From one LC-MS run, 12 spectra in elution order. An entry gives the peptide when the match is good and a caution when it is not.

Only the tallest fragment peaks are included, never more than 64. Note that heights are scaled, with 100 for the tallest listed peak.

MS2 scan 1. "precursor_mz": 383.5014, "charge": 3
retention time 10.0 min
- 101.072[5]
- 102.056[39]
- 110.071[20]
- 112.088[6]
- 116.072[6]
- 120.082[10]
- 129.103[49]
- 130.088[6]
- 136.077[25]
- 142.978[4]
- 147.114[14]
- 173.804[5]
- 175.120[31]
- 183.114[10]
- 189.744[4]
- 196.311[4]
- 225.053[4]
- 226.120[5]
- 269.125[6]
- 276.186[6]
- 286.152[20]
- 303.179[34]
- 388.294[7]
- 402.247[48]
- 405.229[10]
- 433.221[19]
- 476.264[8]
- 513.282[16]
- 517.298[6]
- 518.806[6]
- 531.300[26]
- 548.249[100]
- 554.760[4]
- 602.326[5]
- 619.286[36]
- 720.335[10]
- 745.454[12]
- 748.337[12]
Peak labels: no ion series assigned
Rank 1: not identified

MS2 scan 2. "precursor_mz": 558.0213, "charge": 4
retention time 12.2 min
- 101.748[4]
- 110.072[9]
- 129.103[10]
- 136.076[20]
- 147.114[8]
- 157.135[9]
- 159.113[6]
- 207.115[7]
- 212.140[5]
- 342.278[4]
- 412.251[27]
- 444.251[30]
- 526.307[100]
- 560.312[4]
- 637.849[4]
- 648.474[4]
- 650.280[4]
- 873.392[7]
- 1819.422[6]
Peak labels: no ion series assigned
Rank 1: none found

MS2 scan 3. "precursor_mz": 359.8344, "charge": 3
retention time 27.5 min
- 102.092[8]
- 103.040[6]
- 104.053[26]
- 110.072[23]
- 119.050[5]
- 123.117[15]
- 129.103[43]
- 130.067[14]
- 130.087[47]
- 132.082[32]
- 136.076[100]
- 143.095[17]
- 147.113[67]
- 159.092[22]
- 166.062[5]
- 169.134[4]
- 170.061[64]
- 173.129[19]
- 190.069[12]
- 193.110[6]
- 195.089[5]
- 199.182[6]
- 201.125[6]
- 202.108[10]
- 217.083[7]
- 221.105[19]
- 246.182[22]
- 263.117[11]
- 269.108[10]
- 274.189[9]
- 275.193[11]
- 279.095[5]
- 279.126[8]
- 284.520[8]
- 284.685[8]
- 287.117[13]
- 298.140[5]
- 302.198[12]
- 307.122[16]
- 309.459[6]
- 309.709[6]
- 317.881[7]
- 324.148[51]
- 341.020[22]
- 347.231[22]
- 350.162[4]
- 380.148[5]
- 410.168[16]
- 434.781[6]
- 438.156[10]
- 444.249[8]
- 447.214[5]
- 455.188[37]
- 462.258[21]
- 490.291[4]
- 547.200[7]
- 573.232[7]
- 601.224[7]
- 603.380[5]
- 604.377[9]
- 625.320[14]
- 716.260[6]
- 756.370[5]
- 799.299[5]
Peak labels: no ion series assigned
Rank 1: no reliable match

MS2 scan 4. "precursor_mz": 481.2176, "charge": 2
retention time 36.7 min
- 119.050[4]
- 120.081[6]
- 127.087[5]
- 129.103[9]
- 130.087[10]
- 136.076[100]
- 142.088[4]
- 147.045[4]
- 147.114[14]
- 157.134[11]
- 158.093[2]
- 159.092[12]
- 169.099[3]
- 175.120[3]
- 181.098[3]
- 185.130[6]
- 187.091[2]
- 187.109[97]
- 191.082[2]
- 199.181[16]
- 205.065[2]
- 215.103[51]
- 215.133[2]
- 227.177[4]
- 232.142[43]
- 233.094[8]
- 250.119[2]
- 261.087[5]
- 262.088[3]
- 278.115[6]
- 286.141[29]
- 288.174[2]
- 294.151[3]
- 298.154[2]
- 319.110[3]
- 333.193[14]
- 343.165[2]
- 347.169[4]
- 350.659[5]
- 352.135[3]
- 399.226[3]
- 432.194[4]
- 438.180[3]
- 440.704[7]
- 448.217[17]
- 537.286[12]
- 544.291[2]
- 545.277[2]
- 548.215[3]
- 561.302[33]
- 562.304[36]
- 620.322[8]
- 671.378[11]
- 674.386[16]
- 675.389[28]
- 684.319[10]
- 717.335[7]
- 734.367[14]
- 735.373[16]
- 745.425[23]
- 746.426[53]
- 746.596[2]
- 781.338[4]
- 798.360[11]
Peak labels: y1 at 147.11; y2 at 333.19; y4 at 537.29; y5 at 684.32; y6 at 798.36; b2 at 278.12; y1-H2O at 129.10; y1-NH3 at 130.09; y5-CH4SO at 620.32; y6-CH4SO at 734.37; y6-NH3 at 781.34; b2-NH3 at 261.09; a2 at 250.12; NM[+15.9949]G internal at 319.11; M[+15.9949]GF internal at 352.14; immonium F at 120.08; immonium Y at 136.08; immonium W at 159.09
Rank 1: YNM[+15.9949]GFWK (good, 85%) / something unlisted (speculative, 15%)
Calculated monoisotopic mass: 960.4164 Da; Explained intensity: 29%

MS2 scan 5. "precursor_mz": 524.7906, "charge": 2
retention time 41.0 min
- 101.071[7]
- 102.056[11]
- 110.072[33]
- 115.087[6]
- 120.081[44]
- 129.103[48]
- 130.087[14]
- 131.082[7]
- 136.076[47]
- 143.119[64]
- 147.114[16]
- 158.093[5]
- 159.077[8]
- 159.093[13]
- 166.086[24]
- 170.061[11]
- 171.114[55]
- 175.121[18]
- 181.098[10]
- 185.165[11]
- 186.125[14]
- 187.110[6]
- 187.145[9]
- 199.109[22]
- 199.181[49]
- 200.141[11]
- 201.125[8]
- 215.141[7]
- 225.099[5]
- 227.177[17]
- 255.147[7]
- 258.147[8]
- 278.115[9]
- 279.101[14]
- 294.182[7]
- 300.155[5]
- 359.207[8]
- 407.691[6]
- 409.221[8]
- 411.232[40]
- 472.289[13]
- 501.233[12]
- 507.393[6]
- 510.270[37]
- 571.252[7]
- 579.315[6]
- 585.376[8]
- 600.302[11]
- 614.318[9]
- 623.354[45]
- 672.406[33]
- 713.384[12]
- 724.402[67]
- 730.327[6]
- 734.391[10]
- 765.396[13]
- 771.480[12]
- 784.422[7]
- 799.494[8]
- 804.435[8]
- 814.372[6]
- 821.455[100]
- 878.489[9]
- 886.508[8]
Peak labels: no ion series assigned
Rank 1: not identified

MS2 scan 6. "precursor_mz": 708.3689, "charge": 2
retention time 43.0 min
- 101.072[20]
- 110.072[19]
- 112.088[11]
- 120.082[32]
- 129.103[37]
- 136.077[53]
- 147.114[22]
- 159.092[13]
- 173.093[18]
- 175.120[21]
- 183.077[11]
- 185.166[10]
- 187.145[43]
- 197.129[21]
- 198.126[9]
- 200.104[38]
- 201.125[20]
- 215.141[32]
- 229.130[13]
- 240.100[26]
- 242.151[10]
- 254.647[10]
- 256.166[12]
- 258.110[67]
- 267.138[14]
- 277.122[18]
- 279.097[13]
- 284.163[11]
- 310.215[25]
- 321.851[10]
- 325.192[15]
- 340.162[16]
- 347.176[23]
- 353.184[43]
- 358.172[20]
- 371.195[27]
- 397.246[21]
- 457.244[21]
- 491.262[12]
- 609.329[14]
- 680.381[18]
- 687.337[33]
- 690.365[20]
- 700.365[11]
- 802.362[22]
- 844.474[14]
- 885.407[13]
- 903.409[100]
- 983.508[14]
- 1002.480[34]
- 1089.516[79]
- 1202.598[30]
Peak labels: no ion series assigned
Rank 1: unknown

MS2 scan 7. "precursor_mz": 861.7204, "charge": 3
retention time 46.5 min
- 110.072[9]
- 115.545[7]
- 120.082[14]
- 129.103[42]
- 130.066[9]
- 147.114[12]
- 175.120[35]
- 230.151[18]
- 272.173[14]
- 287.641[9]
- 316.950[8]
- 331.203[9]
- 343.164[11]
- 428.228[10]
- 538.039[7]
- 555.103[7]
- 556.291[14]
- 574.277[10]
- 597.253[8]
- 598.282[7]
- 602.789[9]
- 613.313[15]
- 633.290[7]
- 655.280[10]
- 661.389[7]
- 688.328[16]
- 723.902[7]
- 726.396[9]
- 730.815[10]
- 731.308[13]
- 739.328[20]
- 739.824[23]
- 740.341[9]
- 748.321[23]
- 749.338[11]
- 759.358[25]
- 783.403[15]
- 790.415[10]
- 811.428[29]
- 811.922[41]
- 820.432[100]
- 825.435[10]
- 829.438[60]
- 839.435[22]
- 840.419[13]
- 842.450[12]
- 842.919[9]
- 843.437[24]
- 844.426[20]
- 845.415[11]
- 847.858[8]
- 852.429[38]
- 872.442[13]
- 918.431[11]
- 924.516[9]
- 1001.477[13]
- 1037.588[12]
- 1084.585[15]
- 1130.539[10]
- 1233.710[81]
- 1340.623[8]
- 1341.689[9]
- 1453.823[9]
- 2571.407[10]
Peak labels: y1 at 175.12; y4 at 574.28; y4 2+ at 287.64; y5 at 688.33; y6 at 759.36; y7 at 872.44; y8 at 1001.48; y15 2+ at 918.43; b5 at 633.29; b6 at 748.32; b10 2+ at 597.25; b6-NH3 at 731.31; a2 at 230.15; immonium H at 110.07; immonium F at 120.08
Rank 1: KEM[+15.9949]EVDPSNM[+15.9949]NFQELANHFDR (good, 90%)
Calculated monoisotopic mass: 2582.1166 Da; Explained intensity: 20%; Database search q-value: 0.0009

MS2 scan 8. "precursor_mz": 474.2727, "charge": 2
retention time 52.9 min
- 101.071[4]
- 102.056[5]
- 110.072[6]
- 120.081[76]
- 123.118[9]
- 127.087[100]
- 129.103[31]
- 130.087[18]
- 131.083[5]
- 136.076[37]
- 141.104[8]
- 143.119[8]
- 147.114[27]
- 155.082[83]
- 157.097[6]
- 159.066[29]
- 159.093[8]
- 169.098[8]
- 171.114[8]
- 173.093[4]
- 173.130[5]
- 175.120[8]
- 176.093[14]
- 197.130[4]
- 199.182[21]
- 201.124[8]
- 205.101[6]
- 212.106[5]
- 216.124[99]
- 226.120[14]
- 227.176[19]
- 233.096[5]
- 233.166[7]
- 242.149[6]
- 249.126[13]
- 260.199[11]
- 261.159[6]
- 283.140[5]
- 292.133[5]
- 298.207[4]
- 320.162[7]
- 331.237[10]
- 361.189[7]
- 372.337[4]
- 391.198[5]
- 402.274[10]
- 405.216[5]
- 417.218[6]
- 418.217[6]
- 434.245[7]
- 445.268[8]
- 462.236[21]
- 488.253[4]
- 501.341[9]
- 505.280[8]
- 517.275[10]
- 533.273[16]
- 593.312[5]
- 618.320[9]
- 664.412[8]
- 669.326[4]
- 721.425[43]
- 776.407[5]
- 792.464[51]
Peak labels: no ion series assigned
Rank 1: no confident match

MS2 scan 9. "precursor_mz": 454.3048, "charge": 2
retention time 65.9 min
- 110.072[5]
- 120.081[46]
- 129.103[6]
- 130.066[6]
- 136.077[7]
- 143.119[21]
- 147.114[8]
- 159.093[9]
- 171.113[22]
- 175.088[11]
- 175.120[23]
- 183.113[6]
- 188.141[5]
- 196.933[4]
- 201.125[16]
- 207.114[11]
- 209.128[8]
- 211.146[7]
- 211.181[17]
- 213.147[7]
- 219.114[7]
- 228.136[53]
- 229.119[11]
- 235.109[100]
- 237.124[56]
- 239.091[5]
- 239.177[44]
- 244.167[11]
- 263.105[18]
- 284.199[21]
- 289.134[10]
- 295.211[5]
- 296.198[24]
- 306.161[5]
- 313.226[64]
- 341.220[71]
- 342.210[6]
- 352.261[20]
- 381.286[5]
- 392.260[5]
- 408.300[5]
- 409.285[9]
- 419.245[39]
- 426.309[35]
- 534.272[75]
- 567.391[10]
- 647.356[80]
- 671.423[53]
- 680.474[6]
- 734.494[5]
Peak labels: no ion series assigned
Rank 1: no confident match

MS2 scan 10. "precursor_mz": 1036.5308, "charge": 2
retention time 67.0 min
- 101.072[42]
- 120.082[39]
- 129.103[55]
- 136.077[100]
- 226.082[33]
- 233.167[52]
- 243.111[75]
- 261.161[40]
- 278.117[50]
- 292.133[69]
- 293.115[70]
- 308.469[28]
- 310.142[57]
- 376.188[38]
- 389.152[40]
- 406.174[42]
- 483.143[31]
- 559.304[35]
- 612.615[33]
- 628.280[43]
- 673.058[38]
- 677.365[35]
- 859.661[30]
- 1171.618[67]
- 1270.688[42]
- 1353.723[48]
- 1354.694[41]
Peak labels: no ion series assigned
Rank 1: not identified

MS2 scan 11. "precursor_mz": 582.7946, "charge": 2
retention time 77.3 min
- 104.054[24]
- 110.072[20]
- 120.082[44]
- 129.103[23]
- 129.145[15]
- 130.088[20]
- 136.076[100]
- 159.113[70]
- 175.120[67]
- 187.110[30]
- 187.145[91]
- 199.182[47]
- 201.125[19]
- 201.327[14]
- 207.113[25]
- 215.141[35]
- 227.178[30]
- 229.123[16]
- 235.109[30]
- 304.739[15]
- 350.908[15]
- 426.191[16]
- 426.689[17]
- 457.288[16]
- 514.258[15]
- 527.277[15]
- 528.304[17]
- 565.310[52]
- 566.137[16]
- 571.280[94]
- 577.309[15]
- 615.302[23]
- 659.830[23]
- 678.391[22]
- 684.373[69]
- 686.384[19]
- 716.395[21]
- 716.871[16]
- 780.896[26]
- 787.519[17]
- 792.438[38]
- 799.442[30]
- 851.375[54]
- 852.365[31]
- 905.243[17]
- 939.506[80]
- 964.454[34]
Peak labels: no ion series assigned
Rank 1: no peptide assigned

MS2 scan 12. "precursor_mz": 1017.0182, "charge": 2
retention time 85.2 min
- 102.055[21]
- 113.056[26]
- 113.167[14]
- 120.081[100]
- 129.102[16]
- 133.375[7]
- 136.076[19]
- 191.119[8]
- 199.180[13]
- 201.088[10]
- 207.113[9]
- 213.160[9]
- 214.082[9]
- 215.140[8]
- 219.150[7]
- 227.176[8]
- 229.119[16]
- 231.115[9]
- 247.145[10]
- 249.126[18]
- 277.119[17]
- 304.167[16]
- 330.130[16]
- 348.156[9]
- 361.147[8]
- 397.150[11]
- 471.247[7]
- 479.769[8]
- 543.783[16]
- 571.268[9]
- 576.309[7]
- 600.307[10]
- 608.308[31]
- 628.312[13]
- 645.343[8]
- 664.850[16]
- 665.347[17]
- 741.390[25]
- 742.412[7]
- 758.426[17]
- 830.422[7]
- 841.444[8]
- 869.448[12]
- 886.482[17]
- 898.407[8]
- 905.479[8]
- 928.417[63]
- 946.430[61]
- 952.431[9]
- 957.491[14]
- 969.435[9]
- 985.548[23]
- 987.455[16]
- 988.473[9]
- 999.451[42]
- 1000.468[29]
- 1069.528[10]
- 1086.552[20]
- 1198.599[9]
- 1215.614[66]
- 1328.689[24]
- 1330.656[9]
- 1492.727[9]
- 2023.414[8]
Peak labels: no ion series assigned
Rank 1: no peptide assigned

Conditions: Biological source: Saccharomyces cerevisiae. The sample: material: mitochondria; genotype: fmp40 deletion; method: Orbitrap Exploris 480, DDA positive mode. Protease: trypsin. Precursor fragmentation: HCD.